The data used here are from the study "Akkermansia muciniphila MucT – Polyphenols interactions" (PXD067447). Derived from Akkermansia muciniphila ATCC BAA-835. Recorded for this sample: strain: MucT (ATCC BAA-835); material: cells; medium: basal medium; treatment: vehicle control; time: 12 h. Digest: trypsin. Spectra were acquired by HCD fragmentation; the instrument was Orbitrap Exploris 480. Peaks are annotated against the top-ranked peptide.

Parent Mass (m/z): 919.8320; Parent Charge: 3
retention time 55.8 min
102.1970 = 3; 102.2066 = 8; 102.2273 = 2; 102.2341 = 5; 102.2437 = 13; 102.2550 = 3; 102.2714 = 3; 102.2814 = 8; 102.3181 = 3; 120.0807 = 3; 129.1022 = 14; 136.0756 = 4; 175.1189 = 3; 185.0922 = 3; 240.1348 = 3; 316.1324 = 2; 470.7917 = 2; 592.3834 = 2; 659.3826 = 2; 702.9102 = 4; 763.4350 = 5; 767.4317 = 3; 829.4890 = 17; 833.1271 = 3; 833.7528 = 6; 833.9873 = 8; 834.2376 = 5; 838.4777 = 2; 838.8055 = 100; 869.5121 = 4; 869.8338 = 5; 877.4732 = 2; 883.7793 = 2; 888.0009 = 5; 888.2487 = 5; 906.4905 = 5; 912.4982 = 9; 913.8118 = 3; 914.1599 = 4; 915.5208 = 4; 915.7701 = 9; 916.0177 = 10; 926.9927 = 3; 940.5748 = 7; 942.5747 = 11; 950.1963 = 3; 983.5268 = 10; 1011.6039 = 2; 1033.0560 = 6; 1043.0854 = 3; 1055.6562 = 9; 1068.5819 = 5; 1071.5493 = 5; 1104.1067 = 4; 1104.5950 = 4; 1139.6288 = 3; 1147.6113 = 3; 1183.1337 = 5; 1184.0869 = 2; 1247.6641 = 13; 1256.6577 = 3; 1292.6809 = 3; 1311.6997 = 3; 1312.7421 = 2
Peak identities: {"175.1189": "y1", "702.9102": "y13++", "767.4317": "y14++", "940.5748": "y8-NH3", "470.7917": "y8-NH3++", "1011.6039": "y9-NH3", "1043.0854": "y19-NH3++", "913.8118": "precursor-H2O+++", "914.1599": "precursor-NH3+++", "120.0807": "F immonium", "136.0756": "Y immonium"}
Ranked matches:
- GADPESVGRLLEEAYAAAPFVRLLGR	0.60
- something unlisted	0.40
Neutral mass: 2756.474 Da